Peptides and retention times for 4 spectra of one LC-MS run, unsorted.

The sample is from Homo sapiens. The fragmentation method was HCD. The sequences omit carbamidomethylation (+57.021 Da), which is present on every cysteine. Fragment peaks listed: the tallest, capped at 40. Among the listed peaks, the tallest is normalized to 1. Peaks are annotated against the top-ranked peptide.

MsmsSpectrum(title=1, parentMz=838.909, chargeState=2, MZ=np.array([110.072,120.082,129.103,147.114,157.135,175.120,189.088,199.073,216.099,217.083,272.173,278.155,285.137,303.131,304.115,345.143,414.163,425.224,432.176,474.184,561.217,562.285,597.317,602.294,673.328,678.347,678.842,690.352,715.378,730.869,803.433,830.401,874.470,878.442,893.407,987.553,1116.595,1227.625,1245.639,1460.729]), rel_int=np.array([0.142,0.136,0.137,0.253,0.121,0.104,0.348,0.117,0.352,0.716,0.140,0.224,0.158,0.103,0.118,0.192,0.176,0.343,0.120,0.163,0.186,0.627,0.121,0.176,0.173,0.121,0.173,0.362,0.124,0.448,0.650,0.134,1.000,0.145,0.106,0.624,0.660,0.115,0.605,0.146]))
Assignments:
| m/z | ion |
|---|---|
| 147.114 | y1 |
| 278.155 | y2 |
| 425.224 | y3 |
| 562.285 | y4 |
| 803.433 | y6 |
| 874.470 | y7 |
| 987.553 | y8 |
| 1116.595 | y9 |
| 1245.639 | y10 |
| 1460.729 | y12 |
| 730.869 | y12 2+ |
| 217.083 | b2 |
| 304.115 | b3 |
| 432.176 | b4 |
| 561.217 | b5 |
| 129.103 | y1-H2O |
| 1227.625 | y10-H2O |
| 678.347 | y11-H2O 2+ |
| 678.842 | y11-NH3 2+ |
| 199.073 | b2-H2O |
| 414.163 | b4-H2O |
| 189.088 | a2 |
| 830.401 | precursor-NH3 2+ |
| 216.099 | SQ internal |
| 285.137 | HF internal |
| 345.143 | ESQ internal |
| 474.184 | ESQE internal |
| 110.072 | imm H |
| 120.082 | imm F |
Proposed peptide: SESQEELALQHFMK - 99%
RT (min): 47.0

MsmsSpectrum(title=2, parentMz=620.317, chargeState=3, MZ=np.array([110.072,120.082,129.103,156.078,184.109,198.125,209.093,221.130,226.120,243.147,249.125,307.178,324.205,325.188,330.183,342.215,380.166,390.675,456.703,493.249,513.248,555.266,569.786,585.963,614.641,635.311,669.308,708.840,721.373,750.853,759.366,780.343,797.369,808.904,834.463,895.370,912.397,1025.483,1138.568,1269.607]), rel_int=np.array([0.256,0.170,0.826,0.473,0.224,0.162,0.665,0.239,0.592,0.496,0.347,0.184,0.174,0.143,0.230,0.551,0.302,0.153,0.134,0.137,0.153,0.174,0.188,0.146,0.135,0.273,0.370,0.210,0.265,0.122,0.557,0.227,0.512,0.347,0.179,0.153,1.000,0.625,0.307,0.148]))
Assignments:
| m/z | ion |
|---|---|
| 156.078 | y1 |
| 555.266 | y4 |
| 669.308 | y5 |
| 797.369 | y6 |
| 912.397 | y7 |
| 456.703 | y7 2+ |
| 1025.483 | y8 |
| 513.248 | y8 2+ |
| 1138.568 | y9 |
| 569.786 | y9 2+ |
| 1269.607 | y10 |
| 635.311 | y10 2+ |
| 708.840 | y11 2+ |
| 759.366 | y12 2+ |
| 808.904 | y13 2+ |
| 243.147 | b2 |
| 342.215 | b3 |
| 721.373 | b6 |
| 834.463 | b7 |
| 780.343 | y6-NH3 |
| 390.675 | y6-NH3 2+ |
| 895.370 | y7-NH3 |
| 750.853 | y12-NH3 2+ |
| 226.120 | b2-NH3 |
| 324.205 | b3-H2O |
| 325.188 | b3-NH3 |
| 614.641 | precursor-NH3 3+ |
| 221.130 | TF-CO internal |
| 249.125 | TF internal |
| 380.166 | TFM internal |
| 493.249 | TFML internal |
| 110.072 | imm H |
| 120.082 | imm F |
Proposed peptide: NKVTFMLLDQNNREH - 99%
RT (min): 41.9

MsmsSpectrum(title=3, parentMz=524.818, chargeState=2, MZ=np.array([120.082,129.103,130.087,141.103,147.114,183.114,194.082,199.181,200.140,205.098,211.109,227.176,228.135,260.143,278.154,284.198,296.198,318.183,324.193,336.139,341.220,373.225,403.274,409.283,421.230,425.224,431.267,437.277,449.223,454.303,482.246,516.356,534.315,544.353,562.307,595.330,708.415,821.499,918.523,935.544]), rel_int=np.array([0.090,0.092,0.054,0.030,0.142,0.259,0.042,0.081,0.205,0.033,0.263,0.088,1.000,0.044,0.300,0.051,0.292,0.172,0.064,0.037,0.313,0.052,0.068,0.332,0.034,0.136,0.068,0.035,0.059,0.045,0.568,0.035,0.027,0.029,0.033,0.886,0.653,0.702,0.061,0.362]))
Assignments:
| m/z | ion |
|---|---|
| 147.114 | y1 |
| 278.154 | y2 |
| 425.224 | y3 |
| 482.246 | y4 |
| 595.330 | y5 |
| 708.415 | y6 |
| 821.499 | y7 |
| 935.544 | y8 |
| 228.135 | b2 |
| 341.220 | b3 |
| 454.303 | b4 |
| 129.103 | y1-H2O |
| 130.087 | y1-NH3 |
| 260.143 | y2-H2O |
| 918.523 | y8-NH3 |
| 211.109 | b2-NH3 |
| 324.193 | b3-NH3 |
| 437.277 | b4-NH3 |
| 200.140 | a2 |
| 199.181 | LL-CO internal |
| 205.098 | GF internal |
| 227.176 | LL internal |
| 284.198 | LLG internal |
| 318.183 | LGF internal |
| 336.139 | GFM internal |
| 431.267 | LLGF internal |
| 449.223 | LGFM internal |
| 120.082 | imm F |
Proposed peptide: LNLLLGFMK - 99%
RT (min): 61.8

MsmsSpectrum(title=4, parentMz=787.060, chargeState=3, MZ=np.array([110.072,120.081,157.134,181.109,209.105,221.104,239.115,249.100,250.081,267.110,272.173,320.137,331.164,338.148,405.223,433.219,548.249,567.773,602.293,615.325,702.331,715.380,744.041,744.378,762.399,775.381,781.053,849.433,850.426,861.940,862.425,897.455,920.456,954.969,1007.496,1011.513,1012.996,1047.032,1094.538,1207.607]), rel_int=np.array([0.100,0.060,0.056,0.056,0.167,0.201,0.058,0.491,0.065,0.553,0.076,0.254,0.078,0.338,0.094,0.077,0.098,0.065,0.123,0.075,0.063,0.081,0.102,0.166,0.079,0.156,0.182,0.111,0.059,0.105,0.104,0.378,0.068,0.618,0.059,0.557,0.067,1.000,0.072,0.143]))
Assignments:
| m/z | ion |
|---|---|
| 331.164 | y3 |
| 615.325 | y5 |
| 762.399 | y6 |
| 849.433 | y7 |
| 920.456 | y8 |
| 1007.496 | y9 |
| 1094.538 | y10 |
| 1207.607 | y11 |
| 861.940 | y15 2+ |
| 897.455 | y16 2+ |
| 954.969 | y17 2+ |
| 1011.513 | y18 2+ |
| 1047.032 | y19 2+ |
| 744.041 | y20 3+ |
| 267.110 | b2 |
| 338.148 | b3 |
| 744.378 | y6-H2O |
| 249.100 | b2-H2O |
| 320.137 | b3-H2O |
| 433.219 | b4-H2O |
| 548.249 | b5-H2O |
| 567.773 | b10-H2O 2+ |
| 239.115 | a2 |
| 781.053 | precursor-H2O 3+ |
| 181.109 | HA-CO internal |
| 209.105 | HA internal |
| 110.072 | imm H |
| 120.081 | imm F |
Proposed peptide: EHAIDAFRPDLSSASFQRPQS - 99%
RT (min): 43.5